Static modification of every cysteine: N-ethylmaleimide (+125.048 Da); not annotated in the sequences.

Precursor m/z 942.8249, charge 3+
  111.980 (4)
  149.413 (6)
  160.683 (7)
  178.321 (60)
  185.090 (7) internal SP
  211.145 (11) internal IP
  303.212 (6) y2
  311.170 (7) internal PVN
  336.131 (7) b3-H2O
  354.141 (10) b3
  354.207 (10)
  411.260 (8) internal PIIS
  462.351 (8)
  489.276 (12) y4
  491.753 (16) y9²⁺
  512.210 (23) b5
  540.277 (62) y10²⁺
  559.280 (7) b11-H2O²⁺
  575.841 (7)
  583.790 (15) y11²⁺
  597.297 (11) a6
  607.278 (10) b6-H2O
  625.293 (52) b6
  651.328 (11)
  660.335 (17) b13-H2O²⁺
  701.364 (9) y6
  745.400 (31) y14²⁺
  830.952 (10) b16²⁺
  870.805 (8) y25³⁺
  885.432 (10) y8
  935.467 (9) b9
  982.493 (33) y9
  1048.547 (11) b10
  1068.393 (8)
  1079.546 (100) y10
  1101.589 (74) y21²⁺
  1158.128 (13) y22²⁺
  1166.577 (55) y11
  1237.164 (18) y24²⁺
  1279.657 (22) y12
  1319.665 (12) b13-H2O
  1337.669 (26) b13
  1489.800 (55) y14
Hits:
1. TDHSAIPVNLSTTPIISPPPSPDADRK: confident
Modified residues: none | Calculated mass: 2825.4559 Da | Matched intensity: 87% | Bonds covered: 15 of 26 | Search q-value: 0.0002 | Protein: Capsular associated protein (FGENESH: predicted gene_6.352, A0A0K3CCT8) | Taxon: Rhodotorula toruloides | Order not shown by the fragments: T1-D2, S4-A5, P7-N9, S11-T13, P14-I15, P20-S21, P22-D23, A24-D25, R26-K27

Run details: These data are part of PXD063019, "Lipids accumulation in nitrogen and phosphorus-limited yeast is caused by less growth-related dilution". Species listed for the study: Yarrowia lipolytica and Rhodotorula toruloides. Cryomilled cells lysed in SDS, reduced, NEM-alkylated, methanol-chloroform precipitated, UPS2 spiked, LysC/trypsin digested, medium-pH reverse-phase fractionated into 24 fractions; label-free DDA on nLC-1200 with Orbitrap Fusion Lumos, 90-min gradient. Experimental condition: strain: IFO0880; material: cells; method: label-free data-dependent acquisition, Orbitrap Fusion Lumos. The protease used was trypsin. Peptides were fragmented with HCD.